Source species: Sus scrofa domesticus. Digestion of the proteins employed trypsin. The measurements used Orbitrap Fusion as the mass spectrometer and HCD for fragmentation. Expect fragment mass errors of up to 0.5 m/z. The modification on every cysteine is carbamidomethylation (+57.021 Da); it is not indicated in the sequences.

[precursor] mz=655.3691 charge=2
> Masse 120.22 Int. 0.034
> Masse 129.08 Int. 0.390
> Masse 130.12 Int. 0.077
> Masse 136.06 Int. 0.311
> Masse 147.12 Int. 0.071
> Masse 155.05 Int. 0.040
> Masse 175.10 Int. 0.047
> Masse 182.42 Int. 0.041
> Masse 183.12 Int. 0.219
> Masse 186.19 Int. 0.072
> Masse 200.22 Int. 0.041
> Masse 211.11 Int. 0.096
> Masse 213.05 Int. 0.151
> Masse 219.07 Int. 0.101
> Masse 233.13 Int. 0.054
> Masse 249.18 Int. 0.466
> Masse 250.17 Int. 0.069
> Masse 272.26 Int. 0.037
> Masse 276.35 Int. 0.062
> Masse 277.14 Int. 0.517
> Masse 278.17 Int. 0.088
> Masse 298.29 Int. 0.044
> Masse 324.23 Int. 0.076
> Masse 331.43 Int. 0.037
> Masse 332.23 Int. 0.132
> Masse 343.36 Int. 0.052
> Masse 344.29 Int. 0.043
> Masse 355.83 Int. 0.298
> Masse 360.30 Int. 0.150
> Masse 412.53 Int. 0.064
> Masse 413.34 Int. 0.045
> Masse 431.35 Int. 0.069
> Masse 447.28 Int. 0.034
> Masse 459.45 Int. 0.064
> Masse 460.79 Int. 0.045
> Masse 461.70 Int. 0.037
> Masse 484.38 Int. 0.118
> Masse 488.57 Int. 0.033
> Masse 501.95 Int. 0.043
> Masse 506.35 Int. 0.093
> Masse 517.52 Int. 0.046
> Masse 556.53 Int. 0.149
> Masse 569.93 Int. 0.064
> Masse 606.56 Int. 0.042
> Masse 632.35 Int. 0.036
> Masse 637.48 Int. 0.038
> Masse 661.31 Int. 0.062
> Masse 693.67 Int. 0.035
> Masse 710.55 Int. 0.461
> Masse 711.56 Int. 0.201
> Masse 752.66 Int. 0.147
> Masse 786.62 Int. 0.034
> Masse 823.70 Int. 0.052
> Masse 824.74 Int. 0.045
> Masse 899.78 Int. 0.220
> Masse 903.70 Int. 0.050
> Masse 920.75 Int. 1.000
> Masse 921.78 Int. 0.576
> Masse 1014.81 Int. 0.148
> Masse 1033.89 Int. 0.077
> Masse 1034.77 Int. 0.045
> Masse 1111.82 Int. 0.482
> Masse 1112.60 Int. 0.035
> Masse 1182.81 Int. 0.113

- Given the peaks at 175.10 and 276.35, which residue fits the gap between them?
  Between the peaks lies a gap of 101.25, matching threonine (T), for which the residue mass is 101.05.

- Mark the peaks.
  920.75 y8, 921.78 y8 M+1, 277.14 b2, 249.18 a2, 710.55 y6, 136.06 imm(Y), 355.83 y6²⁺, 711.56 y6 M+1, 484.38 y4, 1033.89 y9, 412.53 y7²⁺, 459.45 a4, 276.35 y2, 823.70 y7, 903.70 y8-NH3, 175.10 y1, 517.52 y9²⁺

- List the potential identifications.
  - IYIPLPEAHTR - high, 99%

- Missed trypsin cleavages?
  Zero.